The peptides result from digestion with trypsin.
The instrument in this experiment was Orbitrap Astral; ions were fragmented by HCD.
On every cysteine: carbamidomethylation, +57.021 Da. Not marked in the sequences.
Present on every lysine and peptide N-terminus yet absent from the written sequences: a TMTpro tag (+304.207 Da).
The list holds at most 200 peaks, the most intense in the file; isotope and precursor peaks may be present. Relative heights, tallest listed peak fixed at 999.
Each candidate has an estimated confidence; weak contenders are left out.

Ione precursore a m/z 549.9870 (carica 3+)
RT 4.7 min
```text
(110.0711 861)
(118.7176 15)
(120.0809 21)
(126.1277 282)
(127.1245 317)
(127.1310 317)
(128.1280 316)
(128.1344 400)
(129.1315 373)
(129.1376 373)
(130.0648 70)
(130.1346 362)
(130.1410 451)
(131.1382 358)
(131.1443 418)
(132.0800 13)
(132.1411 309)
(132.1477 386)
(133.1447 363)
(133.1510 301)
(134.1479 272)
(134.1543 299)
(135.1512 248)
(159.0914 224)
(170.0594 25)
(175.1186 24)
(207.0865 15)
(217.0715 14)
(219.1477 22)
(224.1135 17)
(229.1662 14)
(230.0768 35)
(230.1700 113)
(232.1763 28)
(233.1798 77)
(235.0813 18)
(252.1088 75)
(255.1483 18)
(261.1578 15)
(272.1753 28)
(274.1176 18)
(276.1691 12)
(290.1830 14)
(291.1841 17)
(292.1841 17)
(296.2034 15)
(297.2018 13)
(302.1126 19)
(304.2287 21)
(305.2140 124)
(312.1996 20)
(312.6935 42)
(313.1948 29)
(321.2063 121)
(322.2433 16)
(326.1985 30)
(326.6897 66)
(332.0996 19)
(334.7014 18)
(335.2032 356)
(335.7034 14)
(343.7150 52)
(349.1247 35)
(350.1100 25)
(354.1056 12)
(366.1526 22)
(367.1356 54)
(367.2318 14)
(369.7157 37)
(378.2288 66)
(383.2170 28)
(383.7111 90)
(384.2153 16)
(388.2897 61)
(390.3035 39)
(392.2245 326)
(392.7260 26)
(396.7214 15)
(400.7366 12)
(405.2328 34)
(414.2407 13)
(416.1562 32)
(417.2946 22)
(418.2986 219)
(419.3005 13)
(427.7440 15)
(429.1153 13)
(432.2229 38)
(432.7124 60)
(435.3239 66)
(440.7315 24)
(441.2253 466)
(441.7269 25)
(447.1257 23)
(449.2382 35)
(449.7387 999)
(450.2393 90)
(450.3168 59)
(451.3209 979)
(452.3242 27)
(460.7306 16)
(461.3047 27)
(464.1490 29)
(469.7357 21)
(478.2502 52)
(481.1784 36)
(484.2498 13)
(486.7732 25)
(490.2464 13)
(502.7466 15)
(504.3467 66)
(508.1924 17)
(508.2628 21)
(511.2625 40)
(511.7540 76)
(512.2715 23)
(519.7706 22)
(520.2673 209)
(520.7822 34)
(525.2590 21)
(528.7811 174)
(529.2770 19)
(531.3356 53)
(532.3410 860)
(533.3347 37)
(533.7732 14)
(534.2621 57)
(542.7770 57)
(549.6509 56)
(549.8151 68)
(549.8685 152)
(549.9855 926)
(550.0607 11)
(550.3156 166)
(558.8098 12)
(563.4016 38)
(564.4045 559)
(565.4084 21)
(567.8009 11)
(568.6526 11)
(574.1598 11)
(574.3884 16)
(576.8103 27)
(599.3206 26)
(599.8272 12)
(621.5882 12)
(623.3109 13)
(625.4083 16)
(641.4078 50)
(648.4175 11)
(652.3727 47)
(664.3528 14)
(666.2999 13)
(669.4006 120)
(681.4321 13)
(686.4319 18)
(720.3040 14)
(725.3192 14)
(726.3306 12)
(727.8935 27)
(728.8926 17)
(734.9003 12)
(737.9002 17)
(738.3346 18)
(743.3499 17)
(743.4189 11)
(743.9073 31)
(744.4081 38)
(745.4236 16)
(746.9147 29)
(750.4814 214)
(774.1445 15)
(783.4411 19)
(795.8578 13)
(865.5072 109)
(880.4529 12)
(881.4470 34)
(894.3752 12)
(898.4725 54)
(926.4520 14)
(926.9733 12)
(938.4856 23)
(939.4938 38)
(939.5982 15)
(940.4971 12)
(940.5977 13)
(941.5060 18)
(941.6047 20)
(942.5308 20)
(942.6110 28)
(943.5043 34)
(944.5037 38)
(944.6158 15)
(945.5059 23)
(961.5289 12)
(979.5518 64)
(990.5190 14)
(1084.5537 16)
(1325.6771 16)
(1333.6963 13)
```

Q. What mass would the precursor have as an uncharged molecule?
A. Applying (m/z − 1.00728) × 3 yields 1646.939 Da.

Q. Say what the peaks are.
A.
451.3209,y1
564.4045,y2
750.4814,y3
865.5072,y4
979.5518,y5
558.8098,y6++
418.2986,b1
532.3410,b2
669.4006,b3
335.2032,b3++
783.4411,b4
392.2245,b4++
898.4725,b5
449.7387,b5++
1084.5537,b6
542.7770,b6++
599.3206,b7++
367.2318,y3-NH3++
652.3727,b3-NH3
326.1985,b3-H2O++
326.6897,b3-NH3++
383.2170,b4-H2O++
383.7111,b4-NH3++
880.4529,b5-H2O
881.4470,b5-NH3
440.7315,b5-H2O++
441.2253,b5-NH3++
533.7732,b6-H2O++
534.2621,b6-NH3++
390.3035,a1
504.3467,a2
641.4078,a3
549.9855,precursor+++
224.1135,internal NH-CO
230.0768,internal ND
252.1088,internal NH
274.1176,internal DW-CO
302.1126,internal DW
366.1526,internal NHN
367.1356,internal HND
416.1562,internal NDW
481.1784,internal NHND
110.0711,immonium H
159.0914,immonium W
305.2140,whole tag
126.1277,reporter
127.1245,reporter
127.1310,reporter
128.1280,reporter
128.1344,reporter
129.1315,reporter
129.1376,reporter
130.1346,reporter
130.1410,reporter
131.1382,reporter
131.1443,reporter
132.1411,reporter
132.1477,reporter
133.1447,reporter
133.1510,reporter
134.1479,reporter
134.1543,reporter
135.1512,reporter
335.7034,b3++ iso1
384.2153,b4-NH3++ iso1
392.7260,b4++ iso1
419.3005,b1 iso1
441.7269,b5-NH3++ iso1
450.2393,b5++ iso1
452.3242,y1 iso1
550.3156,precursor+++ iso1
565.4084,y2 iso1
599.8272,b7++ iso1

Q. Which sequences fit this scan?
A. LNHNDWIK
Reliability: firm

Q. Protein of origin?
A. V-type proton ATPase subunit C 1 (ATP6V1C1, P21283), residues 192 to 199.

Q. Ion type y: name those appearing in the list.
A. y1, y2, y3, y4, y5 and y6.

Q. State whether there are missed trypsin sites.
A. Missed sites: 0.